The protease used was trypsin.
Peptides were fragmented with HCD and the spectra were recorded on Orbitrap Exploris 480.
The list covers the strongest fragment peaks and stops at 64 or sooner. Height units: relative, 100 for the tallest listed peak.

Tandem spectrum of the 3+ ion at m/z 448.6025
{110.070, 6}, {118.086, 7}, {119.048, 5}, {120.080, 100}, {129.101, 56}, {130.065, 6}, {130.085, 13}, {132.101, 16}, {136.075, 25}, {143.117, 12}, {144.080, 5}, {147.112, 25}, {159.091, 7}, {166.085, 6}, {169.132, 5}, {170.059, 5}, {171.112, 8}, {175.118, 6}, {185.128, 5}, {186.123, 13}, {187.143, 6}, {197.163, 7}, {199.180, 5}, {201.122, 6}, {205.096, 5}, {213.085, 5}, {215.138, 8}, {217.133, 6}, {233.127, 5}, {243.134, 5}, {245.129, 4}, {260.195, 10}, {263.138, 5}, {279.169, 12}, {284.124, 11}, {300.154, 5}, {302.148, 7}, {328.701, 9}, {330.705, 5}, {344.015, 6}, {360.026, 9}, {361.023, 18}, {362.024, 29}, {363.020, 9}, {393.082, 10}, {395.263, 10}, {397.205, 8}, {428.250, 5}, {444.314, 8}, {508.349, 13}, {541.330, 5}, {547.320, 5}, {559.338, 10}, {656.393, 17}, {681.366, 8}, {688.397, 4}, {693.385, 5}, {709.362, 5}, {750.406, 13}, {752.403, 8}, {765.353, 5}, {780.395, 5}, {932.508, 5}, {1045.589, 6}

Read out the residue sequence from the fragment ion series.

The precursor's neutral mass is 1342.786 Da, given m/z 448.6025 and charge 3+.

y series, reading in from the C-terminus, initial value water plus a proton (19.018):
y1 147.112: +128.094 = K
y2 260.195: +113.083 = L/I
y4 444.314: +184.119 = a gap, perhaps A + L/I
y5 559.338: +115.024 = D
y6 656.393: +97.055 = P
y8 932.508: +276.115 = a gap, perhaps E + F
y9 1045.589: +113.081 = L/I
From the last y ion to the whole peptide (MH+): 298.20 = an unassigned stretch

b ladder from the N-terminus, baseline proton = 1.007:
b2 171.112: +170.105 = a gap, perhaps A + V, or G + L/I
b ion 541.330: +370.218 = an unassigned stretch
b ion 688.397: +147.067 = F

From b 171.112, y 1045.589 and the neutral mass: 128.10 = K
From b 541.330, y 932.508 and the neutral mass: 129.04 = E

So far the sequence reads [170.105]KLEFPD[184.119]LK, with masses in place of the unread parts. Mass does not tell L from I, so L stands for either.

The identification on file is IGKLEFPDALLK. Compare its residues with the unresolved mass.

IG weighs 170.106, for the gap of 170.105.
AL weighs 184.121, for the gap of 184.119.
Peptide mass: 1342.786 Da (calculated).

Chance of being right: 99%
Peaks accounted for: imm(F) (120.080) | y1-H2O+ (129.101) | y1-NH3+ (130.085) | a2+ (143.117) | y1+ (147.112) | b2+ (171.112) | y3++ (187.143) | y2+ (260.195) | internal PDA (284.124) | internal DAL (300.154) | y6++ (328.701) | b4-NH3+ (395.263) | internal PDAL (397.205) | internal GKLE (428.250) | y4+ (444.314) | b5+ (541.330) | y5+ (559.338) | y6+ (656.393) | b6+ (688.397) | y8+ (932.508) | y9+ (1045.589)